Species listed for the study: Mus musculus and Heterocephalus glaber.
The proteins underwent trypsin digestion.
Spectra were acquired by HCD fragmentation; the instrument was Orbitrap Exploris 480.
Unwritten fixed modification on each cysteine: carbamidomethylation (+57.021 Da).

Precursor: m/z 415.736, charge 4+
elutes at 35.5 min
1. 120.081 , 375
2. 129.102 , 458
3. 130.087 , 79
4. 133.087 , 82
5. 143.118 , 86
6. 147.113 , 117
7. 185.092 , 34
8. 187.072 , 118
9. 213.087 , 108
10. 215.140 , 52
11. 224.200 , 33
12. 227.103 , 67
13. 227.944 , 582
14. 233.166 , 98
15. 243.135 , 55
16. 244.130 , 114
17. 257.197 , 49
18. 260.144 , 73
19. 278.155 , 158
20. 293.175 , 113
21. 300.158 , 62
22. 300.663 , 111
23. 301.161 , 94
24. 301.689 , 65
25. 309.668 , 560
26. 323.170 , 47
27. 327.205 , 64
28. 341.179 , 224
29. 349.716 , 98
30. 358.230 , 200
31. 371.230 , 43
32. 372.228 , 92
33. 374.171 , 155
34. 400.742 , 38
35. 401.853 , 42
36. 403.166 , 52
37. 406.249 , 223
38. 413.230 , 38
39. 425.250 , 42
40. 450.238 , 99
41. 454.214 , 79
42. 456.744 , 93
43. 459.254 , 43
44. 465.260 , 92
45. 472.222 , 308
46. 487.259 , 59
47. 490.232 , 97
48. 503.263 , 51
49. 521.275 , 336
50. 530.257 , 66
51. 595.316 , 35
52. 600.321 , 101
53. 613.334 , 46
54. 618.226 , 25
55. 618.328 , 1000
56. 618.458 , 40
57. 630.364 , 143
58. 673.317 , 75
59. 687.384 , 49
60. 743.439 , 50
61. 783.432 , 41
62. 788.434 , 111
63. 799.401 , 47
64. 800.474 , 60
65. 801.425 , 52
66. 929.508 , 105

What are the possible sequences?
KKPEFLEGLPDKMK (confidence 0.99)

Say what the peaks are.
120.081 Imm-F | 129.102 b(2)++ | 130.087 y(1)-NH3+ | 147.113 y(1)+ | 185.092 PD-CO internal | 187.072 EG internal | 213.087 PD internal | 215.140 LE-CO internal | 227.103 PE internal | 243.135 LE internal | 244.130 DK internal | 257.197 b(2)+ | 260.144 y(2)-H2O+ | 278.155 y(2)+ | 300.158 LEG internal | 300.663 y(5)-H2O++ | 309.668 y(5)++ | 372.228 b(6)++ | 374.171 PEF internal | 406.249 y(3)+ | 450.238 y(8)-H2O++ | 456.744 b(8)-NH3++ | 465.260 b(8)++ | 472.222 PDKM internal | 503.263 y(4)-H2O+ | 521.275 y(4)+ | 600.321 y(5)-H2O+ | 613.334 b(5)-NH3+ | 618.328 y(5)+ | 630.364 b(5)+ | 673.317 PEFLEG internal | 743.439 b(6)+ | 788.434 y(7)+ | 929.508 b(8)+

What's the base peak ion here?
The annotation at m/z 618.328 is y(5)+, which stands for the last 5 residues (PDKMK), charge 1+.

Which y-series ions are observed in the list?
y1, y2, y3, y4, y5 and y7.